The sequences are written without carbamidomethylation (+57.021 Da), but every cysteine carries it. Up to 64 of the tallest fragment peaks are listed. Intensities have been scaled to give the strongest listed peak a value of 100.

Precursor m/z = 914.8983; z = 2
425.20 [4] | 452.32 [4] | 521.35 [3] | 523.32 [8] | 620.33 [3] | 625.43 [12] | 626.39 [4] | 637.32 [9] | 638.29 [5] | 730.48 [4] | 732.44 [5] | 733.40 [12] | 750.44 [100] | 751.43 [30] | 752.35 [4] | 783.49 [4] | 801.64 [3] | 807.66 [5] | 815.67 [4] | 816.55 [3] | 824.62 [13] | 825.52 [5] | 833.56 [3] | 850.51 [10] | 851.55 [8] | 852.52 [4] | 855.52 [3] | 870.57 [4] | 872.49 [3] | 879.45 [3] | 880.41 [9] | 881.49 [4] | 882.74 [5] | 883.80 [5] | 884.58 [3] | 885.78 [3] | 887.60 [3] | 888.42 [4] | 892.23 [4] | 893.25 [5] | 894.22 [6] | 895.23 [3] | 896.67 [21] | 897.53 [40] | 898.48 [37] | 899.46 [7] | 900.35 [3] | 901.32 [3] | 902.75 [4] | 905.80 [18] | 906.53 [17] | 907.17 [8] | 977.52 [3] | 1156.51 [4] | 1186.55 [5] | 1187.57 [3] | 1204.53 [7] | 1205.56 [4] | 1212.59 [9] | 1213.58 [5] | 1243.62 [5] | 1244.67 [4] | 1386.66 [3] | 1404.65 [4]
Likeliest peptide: YYTSASGDEMVSLKDY
Est. probability: 0.99
Mods: none; Molecular formula: C80H117N17O30S; Calculated mass: 1827.7873 Da; Explained intensity: 19%; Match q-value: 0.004; Source protein: Heat shock protein HSP 90-alpha (HSP90AA1, P07900); Location: 465-480; Protein's organism: Homo sapiens; Precursor neutral mass: 1827.782 Da; Cleavage: one end was not made by the enzyme; Order taken from the database: Y2-A5, D8-E9, M10-V11, S12-L13, K14-Y16
Labelled peaks:
425.20 [4] y3+ | 452.32 [4] unknown | 521.35 [3] y4-NH3+ | 523.32 [8] unknown | 620.33 [3] unknown | 625.43 [12] y5+ | 626.39 [4] y5+ iso1 | 637.32 [9] unknown | 638.29 [5] unknown | 730.48 [4] b7+ | 732.44 [5] unknown | 733.40 [12] unknown | 750.44 [100] unknown | 751.43 [30] unknown | 752.35 [4] unknown | 783.49 [4] unknown | 801.64 [3] unknown | 807.66 [5] unknown | 815.67 [4] unknown | 816.55 [3] unknown | 824.62 [13] b15++ or y15-H2O++ | 825.52 [5] unknown | 833.56 [3] y15++ | 850.51 [10] unknown | 851.55 [8] unknown | 852.52 [4] unknown | 855.52 [3] y7+ | 870.57 [4] unknown | 872.49 [3] unknown | 879.45 [3] unknown | 880.41 [9] unknown | 881.49 [4] unknown | 882.74 [5] unknown | 883.80 [5] unknown | 884.58 [3] unknown | 885.78 [3] unknown | 887.60 [3] unknown | 888.42 [4] unknown | 892.23 [4] unknown | 893.25 [5] unknown | 894.22 [6] unknown | 895.23 [3] unknown | 896.67 [21] unknown | 897.53 [40] unknown | 898.48 [37] unknown | 899.46 [7] unknown | 900.35 [3] unknown | 901.32 [3] unknown | 902.75 [4] unknown | 905.80 [18] parent-H2O++ | 906.53 [17] unknown | 907.17 [8] unknown | 977.52 [3] unknown | 1156.51 [4] y10+ | 1186.55 [5] b11-H2O+ | 1187.57 [3] b11-H2O+ iso1 | 1204.53 [7] b11+ | 1205.56 [4] b11+ iso1 | 1212.59 [9] unknown | 1213.58 [5] unknown | 1243.62 [5] y11+ | 1244.67 [4] y11+ iso1 | 1386.66 [3] b13-H2O+ | 1404.65 [4] b13+

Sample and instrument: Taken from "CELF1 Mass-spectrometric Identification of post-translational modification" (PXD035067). Taxon: Homo sapiens. The study asks how phosphorylation controls the stability of the RNA-binding protein CELF1 during epithelial-to-mesenchymal transition of breast epithelial cells. GFP-tagged CELF1 was expressed in MCF-10A cells treated with TGF-beta and the proteasome inhibitor MG-132, pulled down with GFP-trap, gel-purified and digested separately with trypsin or chymotrypsin to map post-translational modification sites. Conditions of this sample: strain: MCF-10A; material: cells, GFP-CELF1 immunoprecipitate gel band; genotype: overexpression of GFP-tagged wild-type CELF1; extract: trypsin digest. Enzymatic digestion was performed using trypsin. Instrument and fragmentation method: Orbitrap Fusion Lumos, CID. Expect fragment mass errors of up to 0.5 m/z.